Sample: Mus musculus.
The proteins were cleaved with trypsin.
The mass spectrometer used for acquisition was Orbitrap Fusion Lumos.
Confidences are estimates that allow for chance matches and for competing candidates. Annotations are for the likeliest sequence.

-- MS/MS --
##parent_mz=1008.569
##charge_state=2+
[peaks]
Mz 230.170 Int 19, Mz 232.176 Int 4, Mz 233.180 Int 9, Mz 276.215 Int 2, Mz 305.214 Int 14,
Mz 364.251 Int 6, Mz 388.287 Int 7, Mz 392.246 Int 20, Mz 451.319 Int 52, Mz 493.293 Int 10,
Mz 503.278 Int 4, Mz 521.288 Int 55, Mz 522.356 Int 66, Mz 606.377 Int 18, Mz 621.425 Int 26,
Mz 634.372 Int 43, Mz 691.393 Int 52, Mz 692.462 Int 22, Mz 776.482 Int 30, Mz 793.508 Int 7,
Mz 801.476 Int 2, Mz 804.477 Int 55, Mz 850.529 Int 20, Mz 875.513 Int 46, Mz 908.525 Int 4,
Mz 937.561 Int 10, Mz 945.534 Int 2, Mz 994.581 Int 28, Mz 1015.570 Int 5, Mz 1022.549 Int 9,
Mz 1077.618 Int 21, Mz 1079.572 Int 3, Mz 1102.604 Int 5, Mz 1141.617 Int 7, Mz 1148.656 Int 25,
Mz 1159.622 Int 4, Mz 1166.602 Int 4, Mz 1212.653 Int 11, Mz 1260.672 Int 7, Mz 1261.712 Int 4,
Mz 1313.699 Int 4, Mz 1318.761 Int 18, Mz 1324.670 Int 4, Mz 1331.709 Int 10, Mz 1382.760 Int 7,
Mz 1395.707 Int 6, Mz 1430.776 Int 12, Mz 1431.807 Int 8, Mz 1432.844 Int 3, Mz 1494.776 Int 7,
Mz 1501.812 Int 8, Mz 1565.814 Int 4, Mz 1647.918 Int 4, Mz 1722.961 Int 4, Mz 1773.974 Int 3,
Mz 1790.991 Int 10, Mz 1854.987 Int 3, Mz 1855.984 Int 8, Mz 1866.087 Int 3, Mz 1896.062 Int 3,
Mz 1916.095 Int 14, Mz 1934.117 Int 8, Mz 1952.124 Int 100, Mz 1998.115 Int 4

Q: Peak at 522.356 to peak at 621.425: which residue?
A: The step is 99.069; valine (V) has residue mass 99.068 and matches it.

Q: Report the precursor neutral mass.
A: In daltons, 2015.123, from (m/z − 1.00728) × 2.

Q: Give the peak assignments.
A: 305.214 intact tag | 364.251 a1 | 392.246 b1 | 451.319 y1 | 493.293 a2 | 503.278 b2-H2O | 521.288 b2 | 522.356 y2 | 606.377 a3 | 621.425 y3 | 634.372 b3 | 691.393 b4 | 692.462 y4 | 776.482 y5-NH3 | 793.508 y5 | 804.477 b5 | 850.529 y6 | 875.513 b6 | 937.561 y7 | 994.581 y8 | 1015.570 b8-CH4SO | 1022.549 b7 | 1077.618 y9-CH4SO | 1079.572 b8 | 1102.604 b9-CH4SO | 1141.617 y9 | 1148.656 y10-CH4SO | 1159.622 b10-CH4SO | 1166.602 b9 | 1212.653 y10 | 1260.672 b11-CH4SO | 1318.761 y12-CH4SO | 1324.670 b11 | 1331.709 b12-CH4SO | 1382.760 y12 | 1395.707 b12 | 1430.776 b13-CH4SO | 1494.776 b13 | 1501.812 b14-CH4SO | 1565.814 b14

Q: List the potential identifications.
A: [TMTpro]-SEIGIAM[Oxidation]GSGTAVAK[TMTpro] [0.99]

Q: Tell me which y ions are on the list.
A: y1, y2, y3, y4, y5, y6, y7, y8, y9, y10 and y12.